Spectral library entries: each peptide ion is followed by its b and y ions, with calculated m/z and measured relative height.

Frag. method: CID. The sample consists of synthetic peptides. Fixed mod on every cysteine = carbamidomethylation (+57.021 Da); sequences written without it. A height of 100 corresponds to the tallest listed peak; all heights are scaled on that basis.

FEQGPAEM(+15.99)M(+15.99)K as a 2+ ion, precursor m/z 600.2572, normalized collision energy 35
277.118=24.0 b2
294.148=6.0 y2
369.662=6.0 y6(2+)
398.172=1.0 y7(2+)
405.177=23.0 b3
441.184=22.0 y3
462.198=100.0 b4
559.251=8.0 b5
570.226=22.0 y4
630.288=4.0 b6
641.263=3.0 y5
738.316=47.0 y6
759.331=8.0 b7
795.338=84.0 y7
906.366=19.0 b8
923.396=22.0 y8
1052.439=2.0 y9
1053.402=4.0 b9

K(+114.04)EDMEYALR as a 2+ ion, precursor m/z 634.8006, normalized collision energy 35
288.203=9.0 y2
359.240=21.0 y3
372.188=21.0 b2
487.215=14.0 b3
513.732=1.0 y8(2+)
522.303=35.0 y4
547.745=1.0 b8(2+)
618.255=13.0 b4
651.346=20.0 y5
747.298=16.0 b5
782.387=31.0 y6
897.413=100.0 y7
910.361=12.0 b6
981.398=10.0 b7
1026.456=13.0 y8
1094.482=12.0 b8

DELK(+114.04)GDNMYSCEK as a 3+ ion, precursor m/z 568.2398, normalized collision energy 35
218.597=1.0 y3(2+)
245.077=20.0 b2
300.653=1.0 b4(2+)
343.644=8.0 y5(2+)
358.161=8.0 b3
409.165=4.0 y6(2+)
436.186=4.0 y3
443.699=2.0 b7(2+)
466.186=4.0 y7(2+)
509.219=22.0 b8(2+)
523.218=31.0 y4
552.210=25.0 y9(2+)
590.751=5.0 b9(2+)
600.299=9.0 b4
634.267=1.0 b10(2+)
673.279=34.0 y10(2+)
686.281=52.0 y5
729.821=100.0 y11(2+)
772.347=3.0 b6
778.803=1.0 b12(2+)
794.343=2.0 y12(2+)
817.322=4.0 y6
886.390=3.0 b7
1017.431=4.0 b8

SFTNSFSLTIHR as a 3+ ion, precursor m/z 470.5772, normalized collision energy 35
235.108=11.0 b2
263.658=1.0 y4(2+)
312.178=2.0 y2
336.155=1.0 b3
425.262=3.0 y3
437.251=1.0 y7(2+)
480.767=2.0 y8(2+)
526.310=2.0 y4
537.788=8.0 y9(2+)
588.312=100.0 y10(2+)
661.846=2.0 y11(2+)

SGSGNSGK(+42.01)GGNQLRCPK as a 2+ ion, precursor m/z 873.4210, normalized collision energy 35
244.166=1.0 y2
387.672=5.0 b9(2+)
403.157=5.0 b5
404.196=24.0 y3
473.205=6.0 b11(2+)
486.756=1.0 y8(2+)
490.189=6.0 b6
515.267=3.0 y9(2+)
547.211=3.0 b7
560.297=36.0 y4
600.319=9.0 y10(2+)
628.830=13.0 y11(2+)
671.827=40.0 b14(2+)
673.381=39.0 y5
717.316=13.0 b8
729.368=19.0 y13(2+)
751.842=5.0 b15(2+)
757.878=47.0 y14(2+)
774.338=5.0 b9
800.368=8.0 b16(2+)
801.440=59.0 y6
829.905=29.0 y16(2+)
831.359=7.0 b10
915.483=15.0 y7
945.402=6.0 b11
972.504=20.0 y8
1029.526=100.0 y9
1073.461=8.0 b12
1186.545=6.0 b13
1199.631=20.0 y10
1256.653=28.0 y11
1342.646=49.0 b14
1343.685=28.0 y12
1457.728=3.0 y13
1502.677=41.0 b15

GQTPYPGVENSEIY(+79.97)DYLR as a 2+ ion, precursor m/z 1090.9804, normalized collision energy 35
451.266=4.0 y3
547.251=3.0 b5
566.293=2.0 y4
800.394=6.0 b8
809.323=12.0 y5
817.859=31.0 y13(2+)
899.390=3.0 y14(2+)
922.407=5.0 y6
929.436=2.0 b9
947.917=100.0 y15(2+)
998.440=34.0 y16(2+)
1043.479=2.0 b10
1051.450=2.0 y7
1062.470=1.0 y17(2+)
1138.482=5.0 y8
1252.525=8.0 y9
1259.554=1.0 b12
1372.638=2.0 b13
1381.567=8.0 y10
1480.636=2.0 y11
1537.657=4.0 y12
1634.710=51.0 y13
1797.773=2.0 y14
1894.826=5.0 y15

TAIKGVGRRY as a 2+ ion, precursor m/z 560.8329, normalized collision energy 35
173.092=2.9 b2
182.081=2.9 y1
286.176=2.9 b3
338.182=8.8 y2
354.201=2.9 y6(2+)
414.271=2.9 b4
418.248=8.8 y7(2+)
470.296=100.0 b9(2+)
471.293=5.9 b5
474.791=11.8 y8(2+)
510.309=5.9 y9(2+)
551.305=50.0 y4
707.395=8.8 y6
783.484=8.8 b8

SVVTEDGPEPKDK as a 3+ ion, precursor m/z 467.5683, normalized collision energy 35
187.108=7.0 b2
286.176=1.0 b3
385.706=1.0 y7(2+)
507.741=2.0 y9(2+)
558.264=12.0 y10(2+)
607.799=100.0 y11(2+)